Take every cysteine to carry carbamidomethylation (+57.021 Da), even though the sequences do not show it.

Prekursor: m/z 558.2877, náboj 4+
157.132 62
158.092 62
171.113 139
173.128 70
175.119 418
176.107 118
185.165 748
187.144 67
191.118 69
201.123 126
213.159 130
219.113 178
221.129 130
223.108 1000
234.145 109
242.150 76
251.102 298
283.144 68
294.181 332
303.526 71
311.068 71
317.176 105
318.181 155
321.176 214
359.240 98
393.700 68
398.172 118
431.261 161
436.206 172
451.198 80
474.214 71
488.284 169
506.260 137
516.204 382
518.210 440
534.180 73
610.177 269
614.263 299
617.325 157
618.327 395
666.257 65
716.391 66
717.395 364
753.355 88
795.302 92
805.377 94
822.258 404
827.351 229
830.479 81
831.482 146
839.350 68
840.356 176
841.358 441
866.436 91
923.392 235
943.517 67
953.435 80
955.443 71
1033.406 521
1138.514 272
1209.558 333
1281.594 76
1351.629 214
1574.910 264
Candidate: VISYFAVVAAASKKEDDDSSK, probability 99%
Mods: none
Calculated monoisotopic mass: 2229.1165 Da
Matched intensity: 24%
Stretches of unproven order: V1-I2, S3-V8, S12-K13, S20-K21
Assigned peaks: 185.165 (a2); 213.159 (b2); 234.145 (y2); 242.150 (int VAA); 318.181 (int FAV); 321.176 (y3); 398.172 (int SYF); 436.206 (y4); 666.257 (y6); 795.302 (y7); 923.392 (y8); 1138.514 (y10); 1209.558 (y11); 1351.629 (y13)

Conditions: In terms of species, the sample is from Schistosoma mansoni. The sample: material: esophageal fragment; time: adult, 45 days after mouse infection. Peptides were generated by digestion with trypsin.